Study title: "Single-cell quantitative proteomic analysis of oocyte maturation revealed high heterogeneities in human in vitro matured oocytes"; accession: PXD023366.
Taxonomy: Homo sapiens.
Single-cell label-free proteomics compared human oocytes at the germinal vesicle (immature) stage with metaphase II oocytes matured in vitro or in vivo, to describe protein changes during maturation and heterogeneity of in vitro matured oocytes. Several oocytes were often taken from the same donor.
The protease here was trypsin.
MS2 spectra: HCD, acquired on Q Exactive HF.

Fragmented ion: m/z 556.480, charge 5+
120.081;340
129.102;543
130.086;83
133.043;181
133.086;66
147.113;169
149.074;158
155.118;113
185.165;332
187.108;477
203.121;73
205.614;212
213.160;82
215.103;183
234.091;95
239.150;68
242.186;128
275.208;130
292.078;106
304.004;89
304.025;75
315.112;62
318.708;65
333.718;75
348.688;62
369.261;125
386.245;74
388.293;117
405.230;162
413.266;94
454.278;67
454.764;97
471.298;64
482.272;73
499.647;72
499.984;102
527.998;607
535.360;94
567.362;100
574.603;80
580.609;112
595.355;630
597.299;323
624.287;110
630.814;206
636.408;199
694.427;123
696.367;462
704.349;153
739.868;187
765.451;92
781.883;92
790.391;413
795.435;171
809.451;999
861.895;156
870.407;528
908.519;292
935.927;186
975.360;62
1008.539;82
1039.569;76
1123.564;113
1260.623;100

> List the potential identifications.
LVRPEVDVMC[+57.0215]TAFHDNEETFLKK (almost certain, 99%)

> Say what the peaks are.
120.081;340 [imm. F]
129.102;543 [y1-18]
130.086;83 [y1-17]
133.043;181 [imm. C(cam)]
133.086;66 [unassigned]
147.113;169 [y1]
149.074;158 [unassigned]
155.118;113 [unassigned]
185.165;332 [a2]
187.108;477 [VD-28 internal]
203.121;73 [unassigned]
205.614;212 [unassigned]
213.160;82 [b2]
215.103;183 [VD internal]
234.091;95 [unassigned]
239.150;68 [unassigned]
242.186;128 [LK internal]
275.208;130 [y2]
292.078;106 [MC[+57.0215] internal]
304.004;89 [unassigned]
304.025;75 [unassigned]
315.112;62 [unassigned]
318.708;65 [y5^2+]
333.718;75 [unassigned]
348.688;62 [unassigned]
369.261;125 [b3]
386.245;74 [unassigned]
388.293;117 [y3]
405.230;162 [b7^2+]
413.266;94 [unassigned]
454.278;67 [unassigned]
454.764;97 [b8^2+]
471.298;64 [unassigned]
482.272;73 [VRPE internal]
499.647;72 [unassigned]
499.984;102 [unassigned]
527.998;607 [unassigned]
535.360;94 [y4]
567.362;100 [a5]
574.603;80 [unassigned]
580.609;112 [y14^3+]
595.355;630 [b5]
597.299;323 [unassigned]
624.287;110 [y15^3+]
630.814;206 [y10^2+]
636.408;199 [y5]
694.427;123 [b6]
696.367;462 [unassigned]
704.349;153 [y11^2+]
739.868;187 [y12^2+]
765.451;92 [y6]
781.883;92 [y13-17^2+]
790.391;413 [y13^2+]
795.435;171 [unassigned]
809.451;999 [b7]
861.895;156 [y14-17^2+]
870.407;528 [y14^2+]
908.519;292 [b8]
935.927;186 [y15^2+]
975.360;62 [unassigned]
1008.539;82 [y8]
1039.569;76 [b9]
1123.564;113 [y9]
1260.623;100 [y10]

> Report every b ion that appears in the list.
b2, b3, b5, b6, b7, b8 and b9.

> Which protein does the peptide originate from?
Albumin (ALB, P02768), residues 139 to 161.